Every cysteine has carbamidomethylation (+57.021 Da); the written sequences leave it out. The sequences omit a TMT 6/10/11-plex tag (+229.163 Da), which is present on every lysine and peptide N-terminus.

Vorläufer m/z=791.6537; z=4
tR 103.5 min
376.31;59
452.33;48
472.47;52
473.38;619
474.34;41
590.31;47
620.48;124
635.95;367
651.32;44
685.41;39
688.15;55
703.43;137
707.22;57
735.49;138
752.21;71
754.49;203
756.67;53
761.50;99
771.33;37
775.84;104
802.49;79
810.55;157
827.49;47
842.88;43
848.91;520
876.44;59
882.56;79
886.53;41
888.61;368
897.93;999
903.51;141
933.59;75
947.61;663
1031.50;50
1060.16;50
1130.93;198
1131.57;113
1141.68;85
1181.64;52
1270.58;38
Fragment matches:
- 376.31: y1
- 473.38: y2
- 620.48: y3
- 735.49: y4
- 882.56: y5
- 1270.58: y9
- 635.95: y9++
- 1130.93: y18++
- 1181.64: y19++
- 590.31: b4
- 703.43: b5
- 802.49: b6
- 903.51: b7
- 947.61: b16++
- 1031.50: b18++
- 1060.16: b19++
- 1141.68: b20++
- 761.50: b20+++
- 810.55: b21+++
- 848.91: b22+++
- 897.93: b15++ or b23+++
- 474.34: y2 iso1
Match: DSTGIVTPSGTFHQHVPAGYM(+15.99)DFPK
Probability correct: 99%
Mods: oxidation on M21
Chemical formula: C137[13C]8H217N33[15N]2O42S
Calculated mass: 3162.5850 Da
Mass error: +0.2 ppm
Intensity explained: 76%
Backbone bonds with an ion: 12 of 24
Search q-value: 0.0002
Taxon: Homo sapiens
Measured neutral mass: 3162.586 Da

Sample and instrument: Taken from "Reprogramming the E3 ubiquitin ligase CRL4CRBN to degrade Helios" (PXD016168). The biological source of the sample is Homo sapiens. Conditions of this sample: run type: fraction series; strain: Jurkat; material: cells; health: T-cell acute lymphoblastic leukemia cell line; time: 4 hours; tmt channels: vehicle (DMSO) x3, ALV1 1 µM, ALV2 1 µM; fraction: 5. The protease used was trypsin. Setup: Orbitrap Fusion Lumos, CID. MS2 resolution: low (0.5 m/z tolerance).